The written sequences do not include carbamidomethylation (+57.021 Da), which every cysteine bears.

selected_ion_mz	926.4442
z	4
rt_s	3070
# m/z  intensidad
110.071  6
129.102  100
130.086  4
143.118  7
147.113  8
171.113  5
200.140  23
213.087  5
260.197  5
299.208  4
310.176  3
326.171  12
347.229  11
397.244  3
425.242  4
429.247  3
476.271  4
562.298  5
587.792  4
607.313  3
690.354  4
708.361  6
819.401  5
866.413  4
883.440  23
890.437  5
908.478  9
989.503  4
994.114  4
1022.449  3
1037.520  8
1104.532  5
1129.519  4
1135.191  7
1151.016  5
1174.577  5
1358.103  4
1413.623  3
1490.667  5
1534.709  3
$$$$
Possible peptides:
1. VAKPDLVHQEAVDKEESYESSGEHESLTMESLK via the M+1 peak (prob. 0.85)
Mods: none
Chemical formula: C157H249N41O60S
Calculated mass: 3700.7414 Da
Explained intensity: 67%
Bond coverage: 12 of 32
Taxon: Homo sapiens
Precursor neutral mass: 3701.748 Da (M+1 peak)
Order not shown by the fragments: V1-A2, P4-E19, S20-E23, S26-L27
Fragment assignments: 129.102 is y1-18, 326.171 is internal PDL, 347.229 is y3, 908.478 is y8, 147.113 is y1, 1037.520 is y9, 143.118 is a2, 1135.191 is y30(3+), 110.071 is imm H, 708.361 is y6, 260.197 is y2, 1174.577 is y10, 562.298 is internal PDLVH, 171.113 is b2, 476.271 is y4, 690.354 is y6-18, 587.792 is y10(2+), 130.086 is y1-17, 425.242 is internal PDLV, 299.208 is b3, 607.313 is y5, 1534.709 is y14

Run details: The sample under study is from Homo sapiens. Recorded for this sample: clinical group: histologically normal; time: adult; material: frontal cortex; extract: basic reversed-phase peptide fractionation; method: basic reversed-phase fractionation, LTQ Orbitrap Elite; fraction: 24. The proteins had been digested by trypsin. Acquired with HCD fragmentation.